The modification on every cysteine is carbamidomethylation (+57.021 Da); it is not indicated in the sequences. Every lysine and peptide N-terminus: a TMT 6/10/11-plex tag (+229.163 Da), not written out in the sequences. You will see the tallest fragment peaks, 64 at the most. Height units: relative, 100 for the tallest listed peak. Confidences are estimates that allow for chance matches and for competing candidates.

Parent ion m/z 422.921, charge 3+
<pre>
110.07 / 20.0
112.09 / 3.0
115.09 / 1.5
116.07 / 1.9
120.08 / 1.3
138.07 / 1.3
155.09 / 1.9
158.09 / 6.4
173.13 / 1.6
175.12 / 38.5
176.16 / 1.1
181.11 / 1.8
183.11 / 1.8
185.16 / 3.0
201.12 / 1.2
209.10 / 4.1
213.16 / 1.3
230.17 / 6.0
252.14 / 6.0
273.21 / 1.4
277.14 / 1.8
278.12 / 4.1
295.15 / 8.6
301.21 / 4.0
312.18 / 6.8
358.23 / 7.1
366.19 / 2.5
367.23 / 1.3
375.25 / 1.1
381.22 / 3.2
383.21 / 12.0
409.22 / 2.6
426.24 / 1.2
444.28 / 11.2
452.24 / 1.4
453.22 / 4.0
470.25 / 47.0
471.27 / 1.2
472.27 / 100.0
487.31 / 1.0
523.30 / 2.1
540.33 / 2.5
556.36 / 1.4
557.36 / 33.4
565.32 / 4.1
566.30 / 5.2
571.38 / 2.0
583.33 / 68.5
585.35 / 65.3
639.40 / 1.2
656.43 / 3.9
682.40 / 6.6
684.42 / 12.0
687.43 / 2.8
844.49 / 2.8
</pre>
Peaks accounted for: [(175.12, "y1"), (312.18, "y2"), (383.21, "y3"), (470.25, "y4"), (583.33, "y5"), (682.40, "y6"), (301.21, "b1"), (358.23, "b2"), (472.27, "b3"), (585.35, "b4"), (684.42, "b5"), (158.09, "y1-NH3"), (295.15, "y2-NH3"), (366.19, "y3-NH3"), (452.24, "y4-H2O"), (453.22, "y4-NH3"), (565.32, "y5-H2O"), (566.30, "y5-NH3"), (273.21, "a1"), (444.28, "a3"), (557.36, "a4"), (656.43, "a5"), (173.13, "int. LS-CO"), (181.11, "int. AH-CO"), (183.11, "int. LS-H2O"), (185.16, "int. LV-CO"), (201.12, "int. LS"), (209.10, "int. AH"), (213.16, "int. LV"), (409.22, "int. LSAH"), (110.07, "imm H"), (112.09, "imm R-NH3"), (230.17, "intact tag")]
Proposed peptides:
* AGNLVLSAHR 0.99
Mods: only the fixed ones
Intensity explained: 92%
Cleavages seen: 9 of 9
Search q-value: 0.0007
Protein match: BTB domain-containing protein (NEMVEDRAFT_v1g220912, A7T1G5)
Residues: 47-56
Observed mass: 1265.741 Da

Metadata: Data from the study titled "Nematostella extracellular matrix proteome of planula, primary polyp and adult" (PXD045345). Source species: Nematostella vectensis. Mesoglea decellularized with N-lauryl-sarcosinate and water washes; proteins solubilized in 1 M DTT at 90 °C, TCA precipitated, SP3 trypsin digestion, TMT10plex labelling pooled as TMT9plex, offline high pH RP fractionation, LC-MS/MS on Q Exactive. The sample: material: decellularized mesoglea (extracellular matrix). The proteins underwent trypsin digestion. For these measurements the instrument was Q Exactive.